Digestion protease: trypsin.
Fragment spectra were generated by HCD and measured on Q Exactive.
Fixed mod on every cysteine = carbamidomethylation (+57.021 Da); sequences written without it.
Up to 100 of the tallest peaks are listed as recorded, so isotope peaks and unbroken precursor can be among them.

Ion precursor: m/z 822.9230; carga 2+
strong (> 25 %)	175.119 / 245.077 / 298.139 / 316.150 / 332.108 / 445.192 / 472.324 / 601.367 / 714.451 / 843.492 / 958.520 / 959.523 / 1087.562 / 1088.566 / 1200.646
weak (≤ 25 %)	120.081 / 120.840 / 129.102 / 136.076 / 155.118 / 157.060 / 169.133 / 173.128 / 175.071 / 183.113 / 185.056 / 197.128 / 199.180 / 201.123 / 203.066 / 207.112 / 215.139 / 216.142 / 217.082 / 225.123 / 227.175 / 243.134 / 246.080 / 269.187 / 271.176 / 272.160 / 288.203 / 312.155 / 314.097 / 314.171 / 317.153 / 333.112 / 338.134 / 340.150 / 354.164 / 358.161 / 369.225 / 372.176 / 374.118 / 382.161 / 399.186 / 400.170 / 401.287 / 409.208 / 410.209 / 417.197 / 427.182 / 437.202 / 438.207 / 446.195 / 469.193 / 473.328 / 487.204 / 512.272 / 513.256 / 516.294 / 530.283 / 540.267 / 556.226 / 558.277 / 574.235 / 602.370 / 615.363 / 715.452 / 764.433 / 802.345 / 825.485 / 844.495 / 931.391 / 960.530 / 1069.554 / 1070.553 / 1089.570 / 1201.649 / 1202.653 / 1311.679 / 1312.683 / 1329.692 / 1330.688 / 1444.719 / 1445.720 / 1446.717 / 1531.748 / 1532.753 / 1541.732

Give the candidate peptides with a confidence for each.
* LSDELEDEIEALIR [near certain, 99%]

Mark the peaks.
1087.562 -> y_9 | 958.520 -> y_8 | 1088.566 -> y_9 13C | 1200.646 -> y_10 | 245.077 -> int(DE) | 332.108 -> int(SDE) | 843.492 -> y_7 | 445.192 -> b_4 | 959.523 -> y_8 13C | 714.451 -> y_6 | 601.367 -> y_5 | 175.119 -> y_1 | 316.150 -> b_3 | 472.324 -> y_4 | 298.139 -> b_3-H2O | 243.134 -> int(EL) | 1201.649 -> y_10 13C | 215.139 -> int(EL-CO) | 203.066 -> int(SD) | 358.161 -> int(DEL) | 201.123 -> b_2 | 173.128 -> a_2 | 1444.719 -> y_12 | 417.197 -> a_4 | 1069.554 -> y_9-H2O | 1445.720 -> y_12 13C | 427.182 -> b_4-H2O | 401.287 -> y_3 | 844.495 -> y_7 13C | 288.203 -> y_2 | 217.082 -> int(DE-CO) | 1531.748 -> y_13 | 715.452 -> y_6 13C | 1329.692 -> y_11 | 314.097 -> int(SDE-H2O) | 530.283 -> a_5 | 602.370 -> y_5 13C | 1532.753 -> y_13 13C | 446.195 -> b_4 13C | 1089.570 -> y_9 13C2 | 1330.688 -> y_11 13C | 825.485 -> y_7-H2O | 1070.553 -> y_9-H2O 13C | 473.328 -> y_4 13C | 1202.653 -> y_10 13C2 | 960.530 -> y_8 13C2 | 183.113 -> b_2-H2O | 175.071 -> int(SD-CO) | 225.123 -> int(EL-H2O) | 487.204 -> int(DELE) | 216.142 -> int(EL-CO) 13C | 558.277 -> b_5 | 271.176 -> y_2-NH3 | 1311.679 -> y_11-H2O | 340.150 -> int(DEL-H2O) | 185.056 -> int(SD-H2O) | 333.112 -> int(SDE) 13C | 372.176 -> int(ELE) | 540.267 -> b_5-H2O | 199.180 -> int(LI-CO) | 1446.717 -> y_12 13C2 | 374.118 -> int(EDE) | 354.164 -> int(ELE-H2O) | 246.080 -> int(DE) 13C | 317.153 -> b_3 13C | 227.175 -> int(LI) | 314.171 -> int(IEA) | 931.391 -> b_8 | 802.345 -> b_7 | 1312.683 -> y_11-H2O 13C

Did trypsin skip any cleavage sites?
The peptide contains none.

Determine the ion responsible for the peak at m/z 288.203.
You are looking at y_2 at m/z 288.203, which corresponds to the last 2 residues (IR), charge 1+.

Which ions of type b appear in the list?
b2, b3, b4, b5, b7 and b8.

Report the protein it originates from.
Phosphoglucosamine mutase (glmM, C7G9K4), residues 120 to 133.